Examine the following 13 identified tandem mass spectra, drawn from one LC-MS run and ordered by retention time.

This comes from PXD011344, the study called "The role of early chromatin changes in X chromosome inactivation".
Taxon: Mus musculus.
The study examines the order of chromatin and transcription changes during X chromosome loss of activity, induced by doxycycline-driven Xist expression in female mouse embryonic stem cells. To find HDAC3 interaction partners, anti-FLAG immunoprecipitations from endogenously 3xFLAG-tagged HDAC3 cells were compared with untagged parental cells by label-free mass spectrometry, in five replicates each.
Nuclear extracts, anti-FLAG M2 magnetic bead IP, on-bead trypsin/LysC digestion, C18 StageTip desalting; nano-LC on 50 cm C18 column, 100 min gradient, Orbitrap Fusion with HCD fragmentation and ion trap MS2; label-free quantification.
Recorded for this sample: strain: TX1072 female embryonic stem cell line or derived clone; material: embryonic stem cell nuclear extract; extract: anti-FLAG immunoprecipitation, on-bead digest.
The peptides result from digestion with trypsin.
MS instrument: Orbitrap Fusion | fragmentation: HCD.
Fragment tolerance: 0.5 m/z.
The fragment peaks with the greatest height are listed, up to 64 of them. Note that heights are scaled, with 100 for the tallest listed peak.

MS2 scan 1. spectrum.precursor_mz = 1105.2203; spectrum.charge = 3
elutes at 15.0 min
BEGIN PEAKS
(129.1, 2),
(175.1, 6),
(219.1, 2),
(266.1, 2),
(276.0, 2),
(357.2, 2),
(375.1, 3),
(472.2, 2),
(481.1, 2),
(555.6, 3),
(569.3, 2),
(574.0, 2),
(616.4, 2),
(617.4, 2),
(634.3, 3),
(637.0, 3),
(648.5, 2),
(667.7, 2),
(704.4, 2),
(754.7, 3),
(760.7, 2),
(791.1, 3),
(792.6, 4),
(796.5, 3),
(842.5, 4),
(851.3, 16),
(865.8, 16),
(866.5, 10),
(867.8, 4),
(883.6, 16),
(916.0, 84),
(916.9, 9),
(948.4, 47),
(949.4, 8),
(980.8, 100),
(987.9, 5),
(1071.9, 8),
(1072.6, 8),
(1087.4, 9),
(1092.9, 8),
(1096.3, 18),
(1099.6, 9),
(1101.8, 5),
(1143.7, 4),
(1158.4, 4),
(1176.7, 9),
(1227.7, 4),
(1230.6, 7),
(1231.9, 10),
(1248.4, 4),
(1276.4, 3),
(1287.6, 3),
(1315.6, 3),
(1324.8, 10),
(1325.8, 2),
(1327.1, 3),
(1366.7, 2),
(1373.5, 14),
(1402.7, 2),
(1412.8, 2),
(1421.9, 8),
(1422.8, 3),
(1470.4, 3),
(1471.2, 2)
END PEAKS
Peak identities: y1 (175.1), y5 (634.3), y22²⁺ (1143.7), y24²⁺ (1227.7), y26²⁺ (1324.8), y26³⁺ (883.6), y27²⁺ (1373.5), y27³⁺ (916.0), y28²⁺ (1421.9), y28³⁺ (948.4), y29²⁺ (1470.4), y29³⁺ (980.8), b3 (375.1), b4 (472.2), b5 (569.3), y5-H2O (616.4), y26-H2O²⁺ (1315.6), y28-H2O²⁺ (1412.8), b8-H2O (842.5), y25³⁺ or y15²⁺ (851.3), precursor-H2O³⁺ (1099.6)
Top hit: VFQPPPPPPAPSGDGATEKERGPGGQQPPQHR (confidence 90%)
Share of listed intensity explained: 63%

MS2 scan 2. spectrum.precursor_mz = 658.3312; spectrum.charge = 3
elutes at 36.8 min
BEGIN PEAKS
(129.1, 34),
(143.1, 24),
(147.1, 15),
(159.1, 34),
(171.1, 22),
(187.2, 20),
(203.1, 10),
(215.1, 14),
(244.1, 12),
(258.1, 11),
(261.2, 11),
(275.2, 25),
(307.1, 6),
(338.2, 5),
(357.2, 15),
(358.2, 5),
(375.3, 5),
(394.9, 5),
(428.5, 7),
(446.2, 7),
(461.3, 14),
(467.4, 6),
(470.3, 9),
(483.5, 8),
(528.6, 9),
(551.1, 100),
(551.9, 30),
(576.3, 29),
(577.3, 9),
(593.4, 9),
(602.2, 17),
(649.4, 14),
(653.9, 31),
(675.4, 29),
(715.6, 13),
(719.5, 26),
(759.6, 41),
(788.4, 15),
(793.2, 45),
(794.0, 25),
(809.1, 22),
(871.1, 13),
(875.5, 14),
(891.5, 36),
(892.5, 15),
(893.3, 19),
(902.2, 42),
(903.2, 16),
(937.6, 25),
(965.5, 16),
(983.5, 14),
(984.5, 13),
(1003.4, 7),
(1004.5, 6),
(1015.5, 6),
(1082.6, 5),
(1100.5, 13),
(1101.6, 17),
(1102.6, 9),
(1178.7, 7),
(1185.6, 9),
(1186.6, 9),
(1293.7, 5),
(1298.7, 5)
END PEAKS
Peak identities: y1 (147.1), y2 (275.2), y4 (461.3), y5 (576.3), y6 (675.4), y6²⁺ (338.2), y7 (788.4), y7²⁺ (394.9), y8 (891.5), y8²⁺ (446.2), y11 (1178.7), y12 (1293.7), y14²⁺ (759.6), y15²⁺ (809.1), y16²⁺ (902.2), y17²⁺ (937.6), b2 (171.1), b3 (357.2), b9 (983.5), b10 (1082.6), b11 (1185.6), b11²⁺ (593.4), b12 (1298.7), y1-H2O (129.1), b9-H2O (965.5), b9-H2O²⁺ (483.5), a2 (143.1), Imm-W (159.1), b3 isotope (358.2), y5 isotope (577.3), y8 isotope (892.5)
Top hit: VAWVSHDSTVCLVDADKK (confidence 99%)
Share of listed intensity explained: 49%

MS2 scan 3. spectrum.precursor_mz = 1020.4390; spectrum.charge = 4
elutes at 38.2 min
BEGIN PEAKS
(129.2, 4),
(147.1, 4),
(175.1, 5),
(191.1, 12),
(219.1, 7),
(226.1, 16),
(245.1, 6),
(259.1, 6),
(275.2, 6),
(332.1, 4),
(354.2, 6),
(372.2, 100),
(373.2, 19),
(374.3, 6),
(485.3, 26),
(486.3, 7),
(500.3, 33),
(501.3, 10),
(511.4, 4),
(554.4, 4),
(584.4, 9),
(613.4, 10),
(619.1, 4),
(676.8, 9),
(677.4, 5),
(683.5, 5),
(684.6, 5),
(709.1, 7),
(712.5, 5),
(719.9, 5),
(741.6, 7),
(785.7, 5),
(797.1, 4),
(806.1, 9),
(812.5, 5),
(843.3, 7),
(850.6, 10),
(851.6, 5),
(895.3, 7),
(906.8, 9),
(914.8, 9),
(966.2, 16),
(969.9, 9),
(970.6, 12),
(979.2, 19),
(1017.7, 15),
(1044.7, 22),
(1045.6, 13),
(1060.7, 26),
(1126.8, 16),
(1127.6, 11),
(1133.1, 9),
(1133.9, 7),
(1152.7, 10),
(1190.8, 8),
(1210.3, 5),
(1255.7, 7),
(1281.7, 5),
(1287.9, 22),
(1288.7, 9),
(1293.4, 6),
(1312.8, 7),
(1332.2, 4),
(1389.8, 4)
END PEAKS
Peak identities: y1 (147.1), y2 (275.2), y3 (372.2), y4 (485.3), y5 (584.4), y6 (683.5), y7 (812.5), y13²⁺ (709.1), y20²⁺ (1126.8), b12²⁺ (684.6), b16²⁺ (914.8), b17²⁺ (979.2), b18²⁺ (1044.7), b20²⁺ (1152.7), b21²⁺ (1210.3), b23²⁺ (1332.2), b24²⁺ (1389.8), b30³⁺ (1133.1), y3-H2O (354.2), b2-NH3 (259.1), y3 isotope (373.2), y4 isotope (486.3)
Top hit: KM[Oxidation]APPPKEVEEDSEDEEMSEDEDDSSGEEEVVIPQK (confidence 90%); else KMAPPPKEVEEDSEDEEM[Oxidation]SEDEDDSSGEEEVVIPQK (confidence 10%)
The site of the modification is ambiguous.
Share of listed intensity explained: 44%

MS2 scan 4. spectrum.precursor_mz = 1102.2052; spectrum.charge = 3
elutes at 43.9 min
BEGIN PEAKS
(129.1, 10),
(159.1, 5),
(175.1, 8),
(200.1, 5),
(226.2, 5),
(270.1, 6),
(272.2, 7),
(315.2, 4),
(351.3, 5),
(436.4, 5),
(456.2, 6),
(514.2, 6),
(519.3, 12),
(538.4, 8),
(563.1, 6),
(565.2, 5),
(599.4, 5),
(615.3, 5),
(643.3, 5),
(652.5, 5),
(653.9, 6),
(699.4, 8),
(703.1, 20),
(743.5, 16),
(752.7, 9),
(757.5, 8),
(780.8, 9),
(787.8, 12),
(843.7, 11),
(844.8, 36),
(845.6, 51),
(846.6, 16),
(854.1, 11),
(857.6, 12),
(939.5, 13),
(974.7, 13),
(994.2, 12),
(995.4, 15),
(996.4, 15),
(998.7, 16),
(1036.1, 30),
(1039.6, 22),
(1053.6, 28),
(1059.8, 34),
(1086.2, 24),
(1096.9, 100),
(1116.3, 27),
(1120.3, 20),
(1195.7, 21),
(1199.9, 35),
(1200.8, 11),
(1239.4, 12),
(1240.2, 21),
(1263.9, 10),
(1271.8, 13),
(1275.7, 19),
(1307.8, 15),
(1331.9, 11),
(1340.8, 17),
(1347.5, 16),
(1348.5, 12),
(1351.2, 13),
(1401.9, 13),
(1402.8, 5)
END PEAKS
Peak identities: y1 (175.1), y4 (519.3), y22²⁺ (1239.4), y24²⁺ (1331.9), y28³⁺ (1036.1), b2 (200.1), b5 (514.2), b6 (643.3), b13²⁺ (699.4), b18²⁺ (974.7), b21²⁺ (1116.3), b19-H2O²⁺ (994.2), a6 (615.3), y23-H2O³⁺ or y23-NH3³⁺ (844.8), b20²⁺ or y29³⁺ (1059.8)
Top hit: KANAEELASNLKQEGHNLGLLHGDMDQSER (confidence 90%)
Share of listed intensity explained: 23%

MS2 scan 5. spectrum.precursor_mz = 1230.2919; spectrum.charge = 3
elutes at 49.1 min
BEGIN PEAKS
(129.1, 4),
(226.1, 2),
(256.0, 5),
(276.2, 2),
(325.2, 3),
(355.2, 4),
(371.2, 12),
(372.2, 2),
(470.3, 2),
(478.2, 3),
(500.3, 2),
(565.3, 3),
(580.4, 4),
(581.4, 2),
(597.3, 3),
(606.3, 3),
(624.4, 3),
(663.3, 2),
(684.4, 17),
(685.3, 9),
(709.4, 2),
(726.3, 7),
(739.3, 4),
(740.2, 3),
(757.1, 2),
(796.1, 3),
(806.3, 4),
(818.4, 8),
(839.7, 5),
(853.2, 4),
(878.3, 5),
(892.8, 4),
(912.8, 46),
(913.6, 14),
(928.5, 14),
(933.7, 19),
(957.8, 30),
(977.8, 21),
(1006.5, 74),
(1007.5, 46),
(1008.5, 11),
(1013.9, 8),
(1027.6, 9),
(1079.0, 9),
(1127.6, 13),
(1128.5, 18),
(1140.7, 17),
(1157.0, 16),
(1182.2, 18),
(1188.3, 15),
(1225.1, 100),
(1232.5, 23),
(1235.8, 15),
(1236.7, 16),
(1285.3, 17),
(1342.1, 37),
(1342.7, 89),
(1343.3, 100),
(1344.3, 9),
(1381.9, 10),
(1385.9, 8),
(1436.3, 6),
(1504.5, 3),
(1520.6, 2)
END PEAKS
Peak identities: y2 (276.2), y4 (478.2), y5 (565.3), y7 (739.3), y10 (1006.5), y18²⁺ (912.8), b3 (371.2), b4 (470.3), b6 (684.4), b8 (928.5), b9 (1027.6), b10 (1140.7), b16²⁺ (933.7), b24²⁺ (1342.1), b3 isotope (372.2), b6 isotope (685.3), y10 isotope (1007.5)
Top hit: RVDVVDEDVLPEKNQEPPALARPDPGLSSSTTEK (confidence 90%)
Share of listed intensity explained: 33%

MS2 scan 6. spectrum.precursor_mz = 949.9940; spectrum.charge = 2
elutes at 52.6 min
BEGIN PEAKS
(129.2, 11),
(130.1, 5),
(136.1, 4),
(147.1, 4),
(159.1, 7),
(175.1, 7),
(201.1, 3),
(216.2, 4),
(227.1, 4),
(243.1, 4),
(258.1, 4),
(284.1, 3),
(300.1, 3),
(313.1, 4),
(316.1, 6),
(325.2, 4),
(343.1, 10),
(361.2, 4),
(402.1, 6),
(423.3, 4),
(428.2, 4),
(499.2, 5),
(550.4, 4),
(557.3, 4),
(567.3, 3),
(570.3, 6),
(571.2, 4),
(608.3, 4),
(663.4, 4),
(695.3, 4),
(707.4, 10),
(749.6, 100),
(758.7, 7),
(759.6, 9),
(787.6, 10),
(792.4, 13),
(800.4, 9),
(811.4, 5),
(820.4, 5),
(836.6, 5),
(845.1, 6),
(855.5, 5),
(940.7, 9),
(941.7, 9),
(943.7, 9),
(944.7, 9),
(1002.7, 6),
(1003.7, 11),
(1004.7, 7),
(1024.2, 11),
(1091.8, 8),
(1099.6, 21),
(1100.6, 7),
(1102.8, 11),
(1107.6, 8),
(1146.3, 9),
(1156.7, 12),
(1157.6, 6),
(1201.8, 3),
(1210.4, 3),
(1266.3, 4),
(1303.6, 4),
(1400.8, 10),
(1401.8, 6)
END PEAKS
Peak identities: y1 (175.1), y3 (423.3), y6 (695.3), y7 (792.4), y9 (1002.7), y10 (1099.6), y10²⁺ (550.4), y11 (1156.7), y13 (1400.8), y14²⁺ (749.6), b2 (216.2), b4 (402.1), b5 (499.2), b8 (800.4), b11 (1107.6), b3-H2O (313.1), precursor-H2O²⁺ (940.7), y10 isotope (1100.6), y11 isotope (1157.6), y13 isotope (1401.8)
Top hit: SKDAPPFGPPIPNGTTFR (confidence 99%)
Share of listed intensity explained: 48%

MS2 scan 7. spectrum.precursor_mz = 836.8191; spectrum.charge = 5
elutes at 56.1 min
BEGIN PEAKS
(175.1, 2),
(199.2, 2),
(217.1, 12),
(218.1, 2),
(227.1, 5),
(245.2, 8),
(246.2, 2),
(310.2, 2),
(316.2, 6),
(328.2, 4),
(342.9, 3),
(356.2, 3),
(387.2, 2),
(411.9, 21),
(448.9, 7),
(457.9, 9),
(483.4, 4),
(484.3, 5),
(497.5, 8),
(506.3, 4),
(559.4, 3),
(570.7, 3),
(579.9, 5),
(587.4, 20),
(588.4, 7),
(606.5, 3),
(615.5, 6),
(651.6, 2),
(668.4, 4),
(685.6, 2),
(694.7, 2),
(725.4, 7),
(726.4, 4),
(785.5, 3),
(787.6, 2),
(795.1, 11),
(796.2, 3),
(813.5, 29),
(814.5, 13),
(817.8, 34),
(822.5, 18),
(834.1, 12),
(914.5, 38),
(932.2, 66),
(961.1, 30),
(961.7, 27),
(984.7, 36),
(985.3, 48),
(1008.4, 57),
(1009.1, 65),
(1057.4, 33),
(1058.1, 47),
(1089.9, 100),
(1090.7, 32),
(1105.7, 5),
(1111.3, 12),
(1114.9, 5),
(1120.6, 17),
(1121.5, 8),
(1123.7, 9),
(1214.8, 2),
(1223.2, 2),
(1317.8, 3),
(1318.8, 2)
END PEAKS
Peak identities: y1 (175.1), y6 (668.4), y7 (725.4), y8 (822.5), y8²⁺ (411.9), y22³⁺ (795.1), y27³⁺ (932.2), y28³⁺ (961.1), y29³⁺ (984.7), y30³⁺ (1008.4), y31³⁺ (1057.4), y32³⁺ (1089.9), y33³⁺ (1123.7), b5 (587.4), b6²⁺ (342.9), b7 (813.5), b8 (914.5), b8²⁺ (457.9), b11²⁺ (615.5), b32³⁺ (1120.6), a5 (559.4), a7 (785.5), b5 isotope (588.4), y7 isotope (726.4), b7 isotope (814.5)
Top hit: RPVSFPETPFAASPAGADRVPPYRQPSGSFSTPGSATYAR (confidence 90%)
Share of listed intensity explained: 58%

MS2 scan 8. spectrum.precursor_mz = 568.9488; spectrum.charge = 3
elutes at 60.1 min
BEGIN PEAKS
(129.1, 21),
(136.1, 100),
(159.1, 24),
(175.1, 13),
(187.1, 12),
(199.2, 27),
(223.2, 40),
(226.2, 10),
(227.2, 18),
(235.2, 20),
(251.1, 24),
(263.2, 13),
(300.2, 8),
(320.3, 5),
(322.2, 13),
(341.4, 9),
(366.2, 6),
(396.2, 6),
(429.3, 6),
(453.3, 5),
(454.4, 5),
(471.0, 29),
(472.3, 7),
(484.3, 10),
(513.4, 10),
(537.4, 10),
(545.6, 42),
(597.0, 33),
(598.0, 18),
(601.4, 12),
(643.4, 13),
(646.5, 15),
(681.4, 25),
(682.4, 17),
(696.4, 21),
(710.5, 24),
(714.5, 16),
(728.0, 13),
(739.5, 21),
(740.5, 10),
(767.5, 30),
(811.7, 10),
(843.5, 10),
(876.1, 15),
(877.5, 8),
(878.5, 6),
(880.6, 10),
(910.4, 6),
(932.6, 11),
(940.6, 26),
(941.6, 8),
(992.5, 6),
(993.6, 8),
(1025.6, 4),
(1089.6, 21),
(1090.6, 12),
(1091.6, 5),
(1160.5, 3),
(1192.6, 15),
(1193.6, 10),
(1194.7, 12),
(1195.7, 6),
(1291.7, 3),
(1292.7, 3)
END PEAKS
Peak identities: y4 (537.4), y7 (877.5), y8 (992.5), y9 (1089.6), y9²⁺ (545.6), y10 (1192.6), y10²⁺ (597.0), y11 (1291.7), y11²⁺ (646.5), y12²⁺ (728.0), b2 (251.1), b4 (513.4), y1-H2O (129.1), b3-H2O (396.2), a2 (223.2), Imm-Y (136.1), y7 isotope (878.5), y9 isotope (1090.6), y10 isotope (1193.6), y11 isotope (1292.7)
Top hit: YSYVCPDLVKEFNK (confidence 99%)
Share of listed intensity explained: 41%

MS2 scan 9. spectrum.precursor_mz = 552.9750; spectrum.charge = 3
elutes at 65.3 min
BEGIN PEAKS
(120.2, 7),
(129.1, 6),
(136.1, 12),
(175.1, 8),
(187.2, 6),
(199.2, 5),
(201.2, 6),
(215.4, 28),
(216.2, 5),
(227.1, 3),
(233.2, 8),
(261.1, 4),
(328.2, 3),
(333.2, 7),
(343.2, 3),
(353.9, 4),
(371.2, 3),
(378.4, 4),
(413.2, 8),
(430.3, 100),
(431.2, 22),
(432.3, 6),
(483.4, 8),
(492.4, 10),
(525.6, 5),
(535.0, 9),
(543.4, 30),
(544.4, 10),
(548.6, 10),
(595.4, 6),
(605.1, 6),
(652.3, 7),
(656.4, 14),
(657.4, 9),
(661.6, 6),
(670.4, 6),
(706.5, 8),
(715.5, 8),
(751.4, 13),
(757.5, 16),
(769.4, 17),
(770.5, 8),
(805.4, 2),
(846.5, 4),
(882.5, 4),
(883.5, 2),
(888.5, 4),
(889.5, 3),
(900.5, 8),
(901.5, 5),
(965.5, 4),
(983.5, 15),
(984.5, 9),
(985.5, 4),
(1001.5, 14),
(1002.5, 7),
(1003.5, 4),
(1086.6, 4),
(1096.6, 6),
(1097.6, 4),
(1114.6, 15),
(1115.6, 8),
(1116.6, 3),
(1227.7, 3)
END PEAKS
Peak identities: y1 (175.1), y3 (333.2), y4 (430.3), y5 (543.4), y6 (656.4), y7 (757.5), y8 (888.5), b6 (670.4), b7 (769.4), b8 (900.5), b9 (1001.5), b10 (1114.6), b11 (1227.7), y4-NH3 (413.2), b5-H2O (595.4), b6-H2O (652.3), b7-H2O (751.4), b8-H2O (882.5), b9-H2O (983.5), b9-H2O²⁺ (492.4), b10-H2O (1096.6), a2 (201.2), y4 isotope (431.2), y5 isotope (544.4), b7 isotope (770.5), y8 isotope (889.5), b8 isotope (901.5), b9-H2O isotope (984.5), b9 isotope (1002.5), b10 isotope (1115.6)
Top hit: EVDRLGVMTLLPASR (confidence 99%)
Share of listed intensity explained: 65%

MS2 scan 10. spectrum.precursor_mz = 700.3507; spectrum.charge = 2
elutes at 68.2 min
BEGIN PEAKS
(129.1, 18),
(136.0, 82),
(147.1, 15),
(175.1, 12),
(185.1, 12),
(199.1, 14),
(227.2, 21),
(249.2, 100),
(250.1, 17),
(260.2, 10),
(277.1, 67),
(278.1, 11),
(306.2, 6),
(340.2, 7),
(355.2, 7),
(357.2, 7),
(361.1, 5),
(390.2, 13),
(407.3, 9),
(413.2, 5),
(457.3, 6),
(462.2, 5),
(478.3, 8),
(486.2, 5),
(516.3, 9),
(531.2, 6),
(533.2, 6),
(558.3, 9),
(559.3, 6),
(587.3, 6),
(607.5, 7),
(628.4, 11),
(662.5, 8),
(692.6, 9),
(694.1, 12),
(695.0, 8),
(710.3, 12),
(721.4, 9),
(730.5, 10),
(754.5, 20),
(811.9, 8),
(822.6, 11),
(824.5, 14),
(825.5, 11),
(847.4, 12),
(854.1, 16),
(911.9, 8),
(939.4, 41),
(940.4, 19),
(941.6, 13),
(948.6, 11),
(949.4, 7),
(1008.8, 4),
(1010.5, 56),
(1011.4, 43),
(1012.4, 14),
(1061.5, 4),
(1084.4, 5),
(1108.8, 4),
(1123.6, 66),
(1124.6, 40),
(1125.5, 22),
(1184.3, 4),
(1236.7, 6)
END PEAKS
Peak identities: y1 (147.1), y2 (260.2), y3 (407.3), y4 (478.3), y6 (721.4), y6²⁺ (361.1), y7 (824.5), y8 (939.4), y9 (1010.5), y10 (1123.6), b2 (277.1), b3 (390.2), y1-H2O (129.1), b5-H2O (558.3), a2 (249.2), y8 isotope (940.4), y9 isotope (1011.4), y10 isotope (1124.6)
Top hit: YLLADCNEAFIK (confidence 99%)
Share of listed intensity explained: 52%

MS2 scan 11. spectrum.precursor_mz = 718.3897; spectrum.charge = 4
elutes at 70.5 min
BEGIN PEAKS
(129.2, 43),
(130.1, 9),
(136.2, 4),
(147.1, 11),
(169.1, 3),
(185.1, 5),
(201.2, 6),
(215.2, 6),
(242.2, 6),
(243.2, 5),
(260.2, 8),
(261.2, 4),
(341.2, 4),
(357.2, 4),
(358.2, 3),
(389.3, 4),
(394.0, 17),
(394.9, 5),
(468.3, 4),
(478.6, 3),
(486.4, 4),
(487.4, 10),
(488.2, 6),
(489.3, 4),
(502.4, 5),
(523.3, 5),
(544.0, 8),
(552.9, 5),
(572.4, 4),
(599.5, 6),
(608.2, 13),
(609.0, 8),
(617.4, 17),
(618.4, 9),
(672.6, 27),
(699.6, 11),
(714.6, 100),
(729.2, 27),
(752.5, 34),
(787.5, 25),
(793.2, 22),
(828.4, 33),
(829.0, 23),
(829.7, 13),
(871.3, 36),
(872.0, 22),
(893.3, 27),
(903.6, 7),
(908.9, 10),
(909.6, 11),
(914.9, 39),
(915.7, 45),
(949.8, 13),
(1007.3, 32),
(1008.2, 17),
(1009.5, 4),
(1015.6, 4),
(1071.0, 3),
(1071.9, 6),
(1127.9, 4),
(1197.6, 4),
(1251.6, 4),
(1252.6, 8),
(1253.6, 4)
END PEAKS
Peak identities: y1 (147.1), y4 (502.4), y23³⁺ (914.9), b2 (242.2), b4 (486.4), b14²⁺ (828.4), b17²⁺ (1015.6), y1-H2O (129.2), y10-H2O (1197.6), y12-H2O²⁺ (699.6), b4-H2O (468.3), b23³⁺ or y23-H2O³⁺ (908.9)
Top hit: QLEDQLQQKSKEISQFVNKPNLQK (confidence 98%)
Share of listed intensity explained: 20%

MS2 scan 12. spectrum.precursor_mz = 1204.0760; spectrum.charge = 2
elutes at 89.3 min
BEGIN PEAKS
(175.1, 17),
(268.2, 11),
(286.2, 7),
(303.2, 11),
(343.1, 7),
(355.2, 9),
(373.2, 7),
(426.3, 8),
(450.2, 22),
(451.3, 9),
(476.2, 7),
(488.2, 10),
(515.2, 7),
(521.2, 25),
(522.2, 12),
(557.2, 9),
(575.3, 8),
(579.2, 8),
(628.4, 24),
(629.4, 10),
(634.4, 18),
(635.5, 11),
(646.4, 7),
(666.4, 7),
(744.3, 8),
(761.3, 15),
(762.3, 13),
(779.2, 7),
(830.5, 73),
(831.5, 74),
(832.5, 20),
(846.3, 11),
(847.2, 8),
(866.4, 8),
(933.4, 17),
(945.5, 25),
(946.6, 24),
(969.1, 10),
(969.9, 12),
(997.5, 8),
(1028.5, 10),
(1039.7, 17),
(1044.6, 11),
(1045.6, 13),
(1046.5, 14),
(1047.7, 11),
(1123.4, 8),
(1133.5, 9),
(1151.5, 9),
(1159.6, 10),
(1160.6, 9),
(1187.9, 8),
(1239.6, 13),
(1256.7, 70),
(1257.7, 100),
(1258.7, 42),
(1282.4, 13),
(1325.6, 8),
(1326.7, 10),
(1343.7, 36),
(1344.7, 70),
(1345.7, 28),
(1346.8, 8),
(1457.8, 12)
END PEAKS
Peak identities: y1 (175.1), y2 (303.2), y3 (450.2), y4 (521.2), y5 (634.4), y7 (830.5), y8 (945.5), y9 (1044.6), y10 (1159.6), y11 (1256.7), y12 (1343.7), b4 (373.2), b5 (488.2), b6 (575.3), b7 (646.4), b8 (761.3), b12 (1151.5), y11-NH3 (1239.6), y12-H2O (1325.6), y12-NH3 (1326.7), b3-H2O (268.2), b4-H2O (355.2), b6-H2O (557.2), b7-H2O (628.4), b8-NH3 (744.3), b9-H2O (846.3), b10-H2O (933.4), b11-H2O (1046.5), b12-H2O (1133.5), a12 (1123.4), y3 isotope (451.3), b7-H2O isotope (629.4), b11-H2O isotope (1047.7), y10 isotope (1160.6)
Top hit: ATISDSADCSLSPDVDPVLAFQR (confidence 99%)
Share of listed intensity explained: 49%

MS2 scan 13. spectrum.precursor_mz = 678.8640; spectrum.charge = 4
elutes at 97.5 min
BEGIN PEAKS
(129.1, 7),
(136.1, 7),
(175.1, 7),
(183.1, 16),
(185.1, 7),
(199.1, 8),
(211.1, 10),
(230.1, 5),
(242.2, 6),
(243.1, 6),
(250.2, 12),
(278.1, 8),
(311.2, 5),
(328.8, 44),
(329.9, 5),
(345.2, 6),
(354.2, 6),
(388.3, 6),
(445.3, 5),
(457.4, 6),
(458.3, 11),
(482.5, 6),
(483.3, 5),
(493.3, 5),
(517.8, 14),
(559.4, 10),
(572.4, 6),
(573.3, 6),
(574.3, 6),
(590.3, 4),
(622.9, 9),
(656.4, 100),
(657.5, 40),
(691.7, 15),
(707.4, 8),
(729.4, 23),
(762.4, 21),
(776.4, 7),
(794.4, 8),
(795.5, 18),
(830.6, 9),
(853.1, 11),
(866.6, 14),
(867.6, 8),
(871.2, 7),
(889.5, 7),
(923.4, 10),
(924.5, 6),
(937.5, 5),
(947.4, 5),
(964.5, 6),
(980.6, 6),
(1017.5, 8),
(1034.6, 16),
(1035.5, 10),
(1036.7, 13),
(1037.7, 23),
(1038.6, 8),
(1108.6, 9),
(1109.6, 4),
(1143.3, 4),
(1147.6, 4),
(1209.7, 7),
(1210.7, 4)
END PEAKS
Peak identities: y1 (175.1), y3 (345.2), y4 (458.3), y5 (559.4), y6 (656.4), y6²⁺ (328.8), y8 (866.6), y10 (980.6), y11 (1037.7), y12 (1108.6), b2 (278.1), b6 (707.4), b7 (794.4), b9 (964.5), y17-H2O²⁺ (830.6), b7-H2O (776.4), b8-H2O (889.5), b9-NH3 (947.4), b10-H2O (1017.5), a2 (250.2), Imm-Y (136.1), y6 isotope (657.5), y8 isotope (867.6), y11 isotope (1038.6), y12 isotope (1109.6)
Top hit: NYTQEASLGALQNLTAGGGPIPTLVAR (confidence 99%)
Share of listed intensity explained: 53%